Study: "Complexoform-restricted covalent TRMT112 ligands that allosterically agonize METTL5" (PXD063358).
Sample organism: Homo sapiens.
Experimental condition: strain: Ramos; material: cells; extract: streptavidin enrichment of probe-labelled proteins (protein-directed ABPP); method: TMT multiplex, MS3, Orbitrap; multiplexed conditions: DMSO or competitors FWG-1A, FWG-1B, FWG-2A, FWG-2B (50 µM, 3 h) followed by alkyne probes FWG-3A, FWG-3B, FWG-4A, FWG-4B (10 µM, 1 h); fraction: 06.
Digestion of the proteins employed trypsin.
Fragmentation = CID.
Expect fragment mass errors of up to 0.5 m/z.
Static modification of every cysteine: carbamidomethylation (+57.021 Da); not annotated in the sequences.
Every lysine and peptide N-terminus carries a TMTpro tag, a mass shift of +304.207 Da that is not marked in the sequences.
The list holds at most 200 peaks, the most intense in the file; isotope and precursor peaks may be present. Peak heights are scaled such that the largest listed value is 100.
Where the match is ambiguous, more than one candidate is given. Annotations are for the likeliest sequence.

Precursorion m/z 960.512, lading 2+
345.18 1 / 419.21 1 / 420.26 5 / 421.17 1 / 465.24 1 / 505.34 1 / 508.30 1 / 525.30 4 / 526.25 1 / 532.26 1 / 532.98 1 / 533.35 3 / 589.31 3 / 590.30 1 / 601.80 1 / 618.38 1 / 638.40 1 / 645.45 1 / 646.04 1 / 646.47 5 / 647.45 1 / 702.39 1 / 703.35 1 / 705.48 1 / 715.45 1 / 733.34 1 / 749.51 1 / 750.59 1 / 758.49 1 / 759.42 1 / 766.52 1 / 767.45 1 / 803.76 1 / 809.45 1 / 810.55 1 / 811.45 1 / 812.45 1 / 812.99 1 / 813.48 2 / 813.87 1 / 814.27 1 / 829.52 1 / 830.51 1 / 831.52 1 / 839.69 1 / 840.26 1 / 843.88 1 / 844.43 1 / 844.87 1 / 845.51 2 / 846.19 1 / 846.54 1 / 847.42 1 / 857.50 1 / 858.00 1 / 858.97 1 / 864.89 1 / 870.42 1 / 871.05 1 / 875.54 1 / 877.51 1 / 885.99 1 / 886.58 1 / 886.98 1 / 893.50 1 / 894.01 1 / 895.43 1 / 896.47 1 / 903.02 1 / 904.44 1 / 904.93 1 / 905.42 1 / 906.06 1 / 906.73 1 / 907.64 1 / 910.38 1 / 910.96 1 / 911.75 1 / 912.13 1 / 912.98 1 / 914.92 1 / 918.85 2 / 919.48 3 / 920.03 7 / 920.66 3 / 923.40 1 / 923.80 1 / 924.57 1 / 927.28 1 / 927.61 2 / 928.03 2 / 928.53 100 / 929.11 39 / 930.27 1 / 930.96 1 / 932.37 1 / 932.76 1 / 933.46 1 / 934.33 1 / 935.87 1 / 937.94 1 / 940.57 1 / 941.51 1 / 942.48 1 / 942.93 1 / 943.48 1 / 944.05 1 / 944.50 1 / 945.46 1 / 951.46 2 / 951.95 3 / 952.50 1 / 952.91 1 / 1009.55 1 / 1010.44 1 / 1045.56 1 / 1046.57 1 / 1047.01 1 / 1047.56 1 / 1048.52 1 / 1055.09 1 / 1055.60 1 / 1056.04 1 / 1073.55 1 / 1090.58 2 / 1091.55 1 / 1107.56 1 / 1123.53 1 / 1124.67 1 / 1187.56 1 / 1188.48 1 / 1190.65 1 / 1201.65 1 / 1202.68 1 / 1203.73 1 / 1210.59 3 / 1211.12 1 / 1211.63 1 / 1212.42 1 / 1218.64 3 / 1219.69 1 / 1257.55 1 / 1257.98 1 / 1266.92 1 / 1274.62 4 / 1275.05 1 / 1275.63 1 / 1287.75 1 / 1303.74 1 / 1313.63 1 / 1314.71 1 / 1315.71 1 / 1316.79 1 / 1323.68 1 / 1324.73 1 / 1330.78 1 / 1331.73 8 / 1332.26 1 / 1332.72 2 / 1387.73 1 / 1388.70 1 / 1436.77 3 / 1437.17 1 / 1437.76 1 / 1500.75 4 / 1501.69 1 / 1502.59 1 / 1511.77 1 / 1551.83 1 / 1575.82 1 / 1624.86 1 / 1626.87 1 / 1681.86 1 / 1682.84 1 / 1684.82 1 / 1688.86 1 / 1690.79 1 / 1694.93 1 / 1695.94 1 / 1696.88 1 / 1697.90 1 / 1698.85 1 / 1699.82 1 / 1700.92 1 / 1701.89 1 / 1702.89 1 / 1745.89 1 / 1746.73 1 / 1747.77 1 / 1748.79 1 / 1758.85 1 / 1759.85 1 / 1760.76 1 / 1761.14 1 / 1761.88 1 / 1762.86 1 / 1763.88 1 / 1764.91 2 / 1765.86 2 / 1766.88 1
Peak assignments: 420.26 b1, 421.17 b1 iso1, 533.35 b2, 589.31 y5, 590.30 y5 iso1, 646.47 b3, 647.45 b3 iso1, 951.46 p-H2O^2, 1090.58 b7, 1091.55 b7 iso1, 1218.64 b8, 1219.69 b8 iso1, 1274.62 y11, 1331.73 b9, 1500.75 y13, 1501.69 y13 iso1
Ranking:
1. DLISNNEQLPM[+15.9949]LGR (99%)
Modified residues: oxidation on M11
Formula: C75[13C]7H139N21[15N]2O27S
Calculated mass: 1919.0107 Da
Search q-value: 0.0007
Taxon: Homo sapiens
Residues whose order the peaks leave open: S4-E7, P10-R14